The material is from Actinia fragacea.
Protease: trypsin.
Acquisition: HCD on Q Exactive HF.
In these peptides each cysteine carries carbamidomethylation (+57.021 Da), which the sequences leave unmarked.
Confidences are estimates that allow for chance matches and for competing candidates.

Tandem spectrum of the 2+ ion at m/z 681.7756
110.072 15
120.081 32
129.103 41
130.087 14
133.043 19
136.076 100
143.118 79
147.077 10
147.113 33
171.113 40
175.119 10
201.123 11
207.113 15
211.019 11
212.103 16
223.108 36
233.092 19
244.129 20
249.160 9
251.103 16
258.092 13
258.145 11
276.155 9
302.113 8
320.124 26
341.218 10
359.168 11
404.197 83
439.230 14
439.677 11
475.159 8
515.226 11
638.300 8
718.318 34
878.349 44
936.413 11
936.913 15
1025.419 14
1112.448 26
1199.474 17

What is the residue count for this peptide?
It has 11 residues.

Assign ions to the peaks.
120.081 is imm. F; 129.103 is y(1)-H2O+; 130.087 is y(1)-NH3+; 133.043 is imm. C(cam); 136.076 is imm. Y; 147.113 is y(1)+; 223.108 is a(2)+; 233.092 is b(2)-H2O+; 251.103 is b(2)+; 258.092 is internal PC; 320.124 is b(3)-H2O+; 404.197 is y(3)+; 439.677 is y(7)++; 475.159 is internal CGEQ; 515.226 is y(4)-NH3+; 718.318 is y(6)+; 878.349 is y(7)+; 1025.419 is y(8)+; 1112.448 is y(9)+; 1199.474 is y(10)+

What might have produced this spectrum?
YSSFCGEQPCK, probability 99%

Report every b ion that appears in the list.
b2.

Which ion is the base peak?
The signal at m/z 136.076 is annotated imm. Y: the immonium ion of tyrosine.